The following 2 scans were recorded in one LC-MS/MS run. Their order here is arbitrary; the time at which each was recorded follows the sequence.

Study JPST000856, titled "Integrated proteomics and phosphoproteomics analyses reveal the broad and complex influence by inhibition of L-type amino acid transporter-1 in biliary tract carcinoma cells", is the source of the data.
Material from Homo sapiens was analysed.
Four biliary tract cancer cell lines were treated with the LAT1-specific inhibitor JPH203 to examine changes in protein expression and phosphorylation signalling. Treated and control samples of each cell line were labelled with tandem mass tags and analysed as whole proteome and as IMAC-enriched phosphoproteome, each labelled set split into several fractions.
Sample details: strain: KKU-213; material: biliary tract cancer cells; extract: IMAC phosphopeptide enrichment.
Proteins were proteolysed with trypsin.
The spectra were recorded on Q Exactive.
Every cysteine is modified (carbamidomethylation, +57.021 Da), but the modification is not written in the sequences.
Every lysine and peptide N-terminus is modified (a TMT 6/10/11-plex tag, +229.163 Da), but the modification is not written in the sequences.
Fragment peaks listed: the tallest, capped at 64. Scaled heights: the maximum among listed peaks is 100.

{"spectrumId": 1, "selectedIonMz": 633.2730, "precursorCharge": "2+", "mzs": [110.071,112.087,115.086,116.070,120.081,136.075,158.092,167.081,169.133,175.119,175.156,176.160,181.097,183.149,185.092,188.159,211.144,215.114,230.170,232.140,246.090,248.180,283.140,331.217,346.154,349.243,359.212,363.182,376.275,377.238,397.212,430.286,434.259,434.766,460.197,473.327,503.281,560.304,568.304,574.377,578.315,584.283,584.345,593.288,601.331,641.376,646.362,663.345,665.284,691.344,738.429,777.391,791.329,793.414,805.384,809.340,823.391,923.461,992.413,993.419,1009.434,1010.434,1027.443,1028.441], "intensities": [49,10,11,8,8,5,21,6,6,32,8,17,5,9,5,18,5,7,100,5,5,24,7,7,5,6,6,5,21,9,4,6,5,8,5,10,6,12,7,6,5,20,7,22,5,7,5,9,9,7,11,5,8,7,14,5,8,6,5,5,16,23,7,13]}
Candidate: FGS(+79.97)GMNMGR - 99%
Peak identities:
- 175.12: y1 +R
- 232.14: y2 +G
- 363.18: y3 +M
- 665.28: y6 +GMN
- 377.24: b1 +F
- 434.26: b2 +G
- 158.09: y1-NH3
- 215.11: y2-NH3
- 346.15: y3-NH3
- 460.20: y4-NH3
- 791.33: y8-H3PO4
- 503.28: b3-H3PO4
- 560.30: b4-H3PO4
- 691.34: b5-H3PO4
- 805.38: b6-H3PO4
- 349.24: a1
- 584.28: p-H3PO4++
- 112.09: Imm-R-NH3
- 120.08: Imm-F
- 230.17: cleaved tag
RT: 60.5 min

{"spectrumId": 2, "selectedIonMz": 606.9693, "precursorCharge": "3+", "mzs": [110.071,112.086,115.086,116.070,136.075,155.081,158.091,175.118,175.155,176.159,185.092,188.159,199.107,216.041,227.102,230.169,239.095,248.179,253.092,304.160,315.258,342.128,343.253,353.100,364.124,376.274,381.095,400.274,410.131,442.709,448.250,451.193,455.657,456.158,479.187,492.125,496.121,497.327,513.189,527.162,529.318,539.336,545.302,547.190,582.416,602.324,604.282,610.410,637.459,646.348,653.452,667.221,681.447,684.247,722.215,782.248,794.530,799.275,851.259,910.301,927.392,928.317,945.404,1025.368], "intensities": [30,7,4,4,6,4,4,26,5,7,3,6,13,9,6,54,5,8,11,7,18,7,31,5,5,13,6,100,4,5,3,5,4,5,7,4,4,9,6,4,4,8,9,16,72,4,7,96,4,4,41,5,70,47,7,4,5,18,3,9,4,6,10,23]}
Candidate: LGPLALPEDHY(+79.97)ER - 99%
Peak identities:
- 175.12: y1 +R
- 304.16: y2 +E
- 547.19: y3 +Y(+79.97)
- 684.25: y4 +H
- 799.28: y5 +D
- 928.32: y6 +E
- 1025.37: y7 +P
- 513.19: y7++
- 343.25: b1 +L
- 400.27: b2 +G
- 497.33: b3 +P
- 610.41: b4 +L
- 681.45: b5 +A
- 794.53: b6 +L
- 158.09: y1-NH3
- 667.22: y4-NH3
- 782.25: y5-NH3
- 910.30: y6-H2O
- 455.66: y6-H2O++
- 315.26: a1
- 582.42: a4
- 653.45: a5
- 155.08: internal GP
- 199.11: internal PE-CO
- 227.10: internal PE
- 253.09: internal DH
- 342.13: internal PED
- 353.10: internal HY(+79.97)-CO
- 381.10: internal HY(+79.97)
- 479.19: internal PEDH
- 496.12: internal DHY(+79.97)
- 722.22: internal PEDHY(+79.97)
- 851.26: internal PEDHY(+79.97)E
- 110.07: Imm-H
- 112.09: Imm-R-NH3
- 136.08: Imm-Y
- 216.04: Imm-Y(ph)
- 230.17: cleaved tag
RT: 69.9 min